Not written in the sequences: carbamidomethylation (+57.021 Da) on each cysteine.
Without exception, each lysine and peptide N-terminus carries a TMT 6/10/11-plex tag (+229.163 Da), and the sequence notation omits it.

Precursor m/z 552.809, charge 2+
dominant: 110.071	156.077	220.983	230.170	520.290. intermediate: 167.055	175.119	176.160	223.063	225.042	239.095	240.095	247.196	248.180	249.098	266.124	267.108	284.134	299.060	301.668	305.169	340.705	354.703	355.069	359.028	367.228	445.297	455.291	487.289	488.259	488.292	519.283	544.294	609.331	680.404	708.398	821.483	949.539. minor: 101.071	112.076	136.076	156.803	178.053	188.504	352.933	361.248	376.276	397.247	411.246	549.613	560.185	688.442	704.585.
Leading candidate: HQNVLQH, probability 95%
Modifications: only the fixed ones
Cleavages seen: 5 of 6
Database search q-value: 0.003
Source protein: DUF1722 domain-containing protein (DQK91_11510, A0A6P1ZGQ4)
Protein's organism: Oceanidesulfovibrio marinus
Specificity: one end was not made by the enzyme
Stretches of unproven order: Q2-N3
Fragment ions: [(156.077, "y1"), (284.134, "y2"), (367.228, "b1"), (609.331, "b3"), (708.398, "b4"), (354.703, "b4++"), (821.483, "b5"), (411.246, "b5++"), (949.539, "b6"), (266.124, "y2-H2O"), (267.108, "y2-NH3"), (680.404, "a4"), (544.294, "precursor-NH3++"), (101.071, "imm(Q)"), (110.071, "imm(H)"), (230.170, "whole tag")]

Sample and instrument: Source organism: Oceanidesulfovibrio marinus. Conditions of this sample: run type: fraction series; strain: CS1; material: cells. The proteins underwent trypsin digestion. Note that the data were acquired on Q Exactive Plus with HCD fragmentation.